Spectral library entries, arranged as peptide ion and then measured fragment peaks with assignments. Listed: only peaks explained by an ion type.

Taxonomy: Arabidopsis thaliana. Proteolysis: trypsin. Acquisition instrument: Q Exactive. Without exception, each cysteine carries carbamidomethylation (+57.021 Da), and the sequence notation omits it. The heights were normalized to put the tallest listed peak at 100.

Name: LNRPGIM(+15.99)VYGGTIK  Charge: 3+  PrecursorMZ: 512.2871
399.715 (int. 63) = b7²⁺
475.281 (int. 78) = y5
538.317 (int. 35) = b5
623.397 (int. 48) = a6
638.354 (int. 100) = y6
651.397 (int. 84) = b6
654.365 (int. 19) = y12²⁺
679.384 (int. 65) = y13-CH4SO²⁺
711.384 (int. 49) = y13²⁺
737.418 (int. 45) = y7
798.435 (int. 17) = b7
Estimated confidence: almost certain